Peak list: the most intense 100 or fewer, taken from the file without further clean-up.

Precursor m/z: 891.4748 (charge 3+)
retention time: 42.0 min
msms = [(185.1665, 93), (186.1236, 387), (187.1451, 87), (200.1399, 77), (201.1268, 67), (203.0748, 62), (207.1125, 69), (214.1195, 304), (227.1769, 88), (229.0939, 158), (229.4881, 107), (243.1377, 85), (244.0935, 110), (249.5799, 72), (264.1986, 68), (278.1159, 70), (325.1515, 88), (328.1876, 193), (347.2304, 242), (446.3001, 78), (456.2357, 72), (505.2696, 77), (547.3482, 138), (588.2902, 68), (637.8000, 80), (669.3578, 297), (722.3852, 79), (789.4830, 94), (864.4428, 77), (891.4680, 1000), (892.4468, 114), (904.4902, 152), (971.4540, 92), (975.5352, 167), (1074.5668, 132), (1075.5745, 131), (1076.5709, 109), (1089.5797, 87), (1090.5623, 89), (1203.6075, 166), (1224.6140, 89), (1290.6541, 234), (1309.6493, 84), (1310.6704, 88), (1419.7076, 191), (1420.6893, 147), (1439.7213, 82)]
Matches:
* NVIDQVIGSTLIESNNADEITVTVK (confidence 99%)
Modified residues: none; Chemical formula: C114H194N30O43; Mass error: +4.1 ppm; Bond coverage: 12 of 24; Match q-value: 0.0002; Neutral mass: 2671.403 Da; Residues the ladder does not order: N1-V2, I3-V6, I7-I12, E19-I20, T23-K25
Peaks accounted for: prec^3 (891.4680), a(2) (186.1236), b(2) (214.1195), b(6) (669.3578), y(3) (347.2304), y(12) (1290.6541), internal VID (328.1876), y(13) (1419.7076), y(9) (975.5352), y(11) (1203.6075), internal NN (229.0939), y(8) (904.4902), y(5) (547.3482), internal DQ (244.0935), y(7) (789.4830), internal LI (227.1769), y(10) (1089.5797), y(4) (446.3001)

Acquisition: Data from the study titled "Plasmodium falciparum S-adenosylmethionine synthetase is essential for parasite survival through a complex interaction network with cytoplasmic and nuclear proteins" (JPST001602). Recorded for this sample: organism: Plasmodium falciparum; strain: NF54; extract: streptavidin pull-down of biotinylated proteins; method: nanoLC-MS/MS Orbitrap Exploris 480 DDA positive mode. enzyme=trypsin. Fragmented by HCD.